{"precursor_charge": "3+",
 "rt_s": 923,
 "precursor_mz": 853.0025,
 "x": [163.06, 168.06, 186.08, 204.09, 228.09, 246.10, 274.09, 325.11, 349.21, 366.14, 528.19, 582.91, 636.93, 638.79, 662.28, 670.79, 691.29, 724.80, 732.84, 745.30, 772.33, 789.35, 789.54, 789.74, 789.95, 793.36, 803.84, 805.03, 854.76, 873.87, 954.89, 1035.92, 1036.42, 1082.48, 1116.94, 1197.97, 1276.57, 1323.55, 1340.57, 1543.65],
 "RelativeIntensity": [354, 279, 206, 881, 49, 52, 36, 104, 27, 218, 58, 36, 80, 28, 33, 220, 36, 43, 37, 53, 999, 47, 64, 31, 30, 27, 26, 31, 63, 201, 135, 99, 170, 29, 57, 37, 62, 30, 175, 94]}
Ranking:
1) N(HexNAc2Hex5)GSAAM(ox)C(cam)HFTTK (fairly confident, 90%)
Mass error: -0.8 ppm
Backbone bonds with an ion: 3 of 11
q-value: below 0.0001
Neutral mass: 2555.986 Da
Fragment annotation:
168.06	ox HexNAc-2H2O
186.08	ox HexNAc-H2O
204.09	ox HexNAc
349.21	y_3
366.14	ox HexHexNAc
528.19	ox Hex2HexNAc
582.91	Y2+++
636.93	Y3+++
670.79	Y0++
772.33	Y1++
793.36	y_6
873.87	Y2++
954.89	Y3++
1035.92	Y4++
1036.42	Y4++ isotope
1082.48	y_9
1116.94	Y5++
1340.57	Y0
1543.65	Y1

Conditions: Digestion of the proteins employed trypsin. Spectra were acquired by HCD fragmentation.